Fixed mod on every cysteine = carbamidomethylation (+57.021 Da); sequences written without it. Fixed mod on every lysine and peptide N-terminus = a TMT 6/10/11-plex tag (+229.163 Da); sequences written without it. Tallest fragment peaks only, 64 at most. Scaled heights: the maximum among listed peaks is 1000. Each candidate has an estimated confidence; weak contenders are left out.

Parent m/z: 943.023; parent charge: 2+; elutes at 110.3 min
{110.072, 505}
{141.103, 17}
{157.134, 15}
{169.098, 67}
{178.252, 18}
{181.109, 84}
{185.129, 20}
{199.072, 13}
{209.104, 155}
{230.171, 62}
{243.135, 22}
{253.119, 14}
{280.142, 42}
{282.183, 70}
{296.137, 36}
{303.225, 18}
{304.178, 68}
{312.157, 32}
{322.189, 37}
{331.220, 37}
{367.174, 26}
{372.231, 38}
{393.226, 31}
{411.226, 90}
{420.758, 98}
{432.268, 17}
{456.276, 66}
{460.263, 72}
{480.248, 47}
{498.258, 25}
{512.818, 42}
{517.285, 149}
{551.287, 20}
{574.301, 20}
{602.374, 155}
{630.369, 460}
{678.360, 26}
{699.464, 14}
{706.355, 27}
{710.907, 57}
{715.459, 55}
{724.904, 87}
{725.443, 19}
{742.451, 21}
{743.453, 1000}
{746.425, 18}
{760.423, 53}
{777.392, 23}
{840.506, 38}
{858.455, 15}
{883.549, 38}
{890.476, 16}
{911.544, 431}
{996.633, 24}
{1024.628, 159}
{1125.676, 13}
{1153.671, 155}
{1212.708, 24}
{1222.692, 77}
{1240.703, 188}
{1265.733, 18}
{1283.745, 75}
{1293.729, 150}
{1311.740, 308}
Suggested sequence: TEGILPALESAHALAY
Estimated probability: 99%
Modifications: only the fixed ones; Molecular formula: C83[13C]4H138N19[15N]O26; Intensity explained: 88%; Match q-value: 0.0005; Protein: Tryptophan synthase beta chain (trpB, B8FVH6); Protein positions: 349-364; Organism: Desulfitobacterium hafniense; Neutral mass: 1884.031 Da
Labelled peaks:
| m/z | ion |
|---|---|
| 743.453 | b5 |
| 110.072 | imm H |
| 630.369 | b4 |
| 911.544 | b7 |
| 1311.740 | b11 |
| 1240.703 | b10 |
| 1024.628 | b8 |
| 602.374 | a4 |
| 1153.671 | b9 |
| 209.104 | int. AH |
| 1293.729 | b11-H2O |
| 517.285 | b3 |
| 411.226 | int. PALE |
| 724.904 | b12^2+ |
| 181.109 | int. AH-CO |
| 1222.692 | b10-H2O |
| 1283.745 | a11 |
| 460.263 | b2 |
| 282.183 | int. LPA |
| 169.098 | int. PA |
| 230.171 | whole tag |
| 715.459 | a5 |
| 760.423 | b13^2+ |
| 280.142 | int. AHA |
| 883.549 | a7 |
| 840.506 | b6 |
| 322.189 | int. HAL |
| 331.220 | b1 |
| 296.137 | int. SAH |
| 393.226 | int. AHAL |
| 367.174 | int. SAHA |
| 498.258 | int. PALES |
| 996.633 | a8 |
| 1212.708 | a10 |
| 243.135 | int. LE |
| 574.301 | y5 |
| 185.129 | int. AL |
| 725.443 | b5-H2O |
| 303.225 | a1 |
| 432.268 | a2 |
| 141.103 | int. PA-CO |
| 157.134 | int. AL-CO |
| 253.119 | y2 |
| 1125.676 | a9 |

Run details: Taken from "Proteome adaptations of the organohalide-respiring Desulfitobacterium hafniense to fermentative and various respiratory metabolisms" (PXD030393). The sample under study is from Desulfitobacterium hafniense DCB-2. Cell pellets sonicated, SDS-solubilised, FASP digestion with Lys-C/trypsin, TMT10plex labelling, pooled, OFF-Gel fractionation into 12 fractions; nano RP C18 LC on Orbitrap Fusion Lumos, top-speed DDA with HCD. The sample: strain: DCB-2; material: cells; extract: OFF-Gel peptide fraction; fraction: 02. Proteins were subjected to digestion with trypsin. Measured on Orbitrap Fusion Lumos (HCD).